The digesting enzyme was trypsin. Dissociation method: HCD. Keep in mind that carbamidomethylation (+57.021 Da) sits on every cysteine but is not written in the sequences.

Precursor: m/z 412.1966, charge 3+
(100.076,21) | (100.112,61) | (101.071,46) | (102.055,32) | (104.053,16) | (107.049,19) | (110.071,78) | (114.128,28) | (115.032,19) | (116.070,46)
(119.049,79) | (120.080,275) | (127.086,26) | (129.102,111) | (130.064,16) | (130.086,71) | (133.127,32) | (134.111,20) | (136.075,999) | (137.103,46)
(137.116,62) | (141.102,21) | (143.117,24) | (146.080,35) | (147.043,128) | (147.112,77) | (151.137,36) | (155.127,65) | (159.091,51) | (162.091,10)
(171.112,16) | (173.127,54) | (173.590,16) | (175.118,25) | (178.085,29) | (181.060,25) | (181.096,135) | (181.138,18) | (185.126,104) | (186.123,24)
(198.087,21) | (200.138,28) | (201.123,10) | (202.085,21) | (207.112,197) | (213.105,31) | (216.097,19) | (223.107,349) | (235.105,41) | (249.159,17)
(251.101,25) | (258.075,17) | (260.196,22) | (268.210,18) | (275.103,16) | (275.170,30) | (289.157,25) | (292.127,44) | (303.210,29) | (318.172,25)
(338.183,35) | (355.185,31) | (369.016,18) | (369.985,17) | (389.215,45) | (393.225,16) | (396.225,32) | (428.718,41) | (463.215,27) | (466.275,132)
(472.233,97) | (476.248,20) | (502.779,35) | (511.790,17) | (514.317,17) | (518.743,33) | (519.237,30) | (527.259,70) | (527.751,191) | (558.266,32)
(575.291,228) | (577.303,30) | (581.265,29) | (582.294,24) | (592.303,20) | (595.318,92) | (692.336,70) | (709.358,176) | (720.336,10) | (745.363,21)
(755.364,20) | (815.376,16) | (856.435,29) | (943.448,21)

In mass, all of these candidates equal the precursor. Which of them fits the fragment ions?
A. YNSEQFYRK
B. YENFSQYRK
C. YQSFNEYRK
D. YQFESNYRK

Option C: YQSFNEYRK. For the b and y ions, the match counts are 3 for A, 3 for B, 11 for C and 6 for D.

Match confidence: 0.99
Labelled peaks: 136.075 is imm Y, 120.080 is imm F, 207.112 is int. SF-CO, 527.751 is y8-NH3++, 709.358 is y5, 466.275 is y3, 129.102 is y1-H2O, 472.233 is y7++, 595.318 is y4, 147.112 is y1, 130.086 is y1-NH3, 692.336 is y5-NH3, 527.259 is y8-H2O++, 101.071 is imm Q, 292.127 is b2, 235.105 is int. SF, 428.718 is y6++, 102.055 is imm E, 355.185 is y5++, 577.303 is y4-H2O, 856.435 is y6, 303.210 is y2, 289.157 is y4-H2O++, 198.087 is int. QS-H2O, 943.448 is y7, 216.097 is int. QS, 275.103 is b2-NH3